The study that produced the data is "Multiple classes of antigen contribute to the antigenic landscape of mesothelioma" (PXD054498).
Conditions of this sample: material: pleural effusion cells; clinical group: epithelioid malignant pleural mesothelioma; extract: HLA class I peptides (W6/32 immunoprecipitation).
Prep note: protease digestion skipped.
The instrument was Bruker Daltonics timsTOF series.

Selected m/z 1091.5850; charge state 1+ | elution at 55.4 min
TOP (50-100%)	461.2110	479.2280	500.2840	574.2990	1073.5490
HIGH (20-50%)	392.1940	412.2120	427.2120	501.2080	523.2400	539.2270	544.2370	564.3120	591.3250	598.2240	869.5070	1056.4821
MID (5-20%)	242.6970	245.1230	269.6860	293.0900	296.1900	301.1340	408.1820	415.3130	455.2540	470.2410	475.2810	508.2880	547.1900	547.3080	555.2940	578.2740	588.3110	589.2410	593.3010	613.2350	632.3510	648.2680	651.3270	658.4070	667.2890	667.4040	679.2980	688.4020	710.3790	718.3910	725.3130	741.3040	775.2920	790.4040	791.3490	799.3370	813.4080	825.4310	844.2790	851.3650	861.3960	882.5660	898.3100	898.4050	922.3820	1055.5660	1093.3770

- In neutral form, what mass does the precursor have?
  1090.578 Da, where the mass equals 1 times (m/z − 1.00728).

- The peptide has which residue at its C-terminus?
  W = tryptophan.

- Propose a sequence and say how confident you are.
    PFFSIPVVW (prob. 0.99)

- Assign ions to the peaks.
  - 245.1230: b2
- 392.1940: b3
- 461.2110: b4-H2O
- 479.2280: b4
- 500.2840: y4
- 574.2990: b5-H2O
- 869.5070: b8-H2O
- 1073.5490: precursor-H2O

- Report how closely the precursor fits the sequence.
  Theoretical m/z 1091.5924; mass error -6.8 ppm.

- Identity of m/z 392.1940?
  The peak at m/z 392.1940 is the ion b3, which here means the first 3 residues (PFF), charge 1+.

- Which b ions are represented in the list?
  b2, b3 and b4.

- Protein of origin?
  ORM1-like protein 2 (ORMDL2, Q53FV1), residues 41 to 49.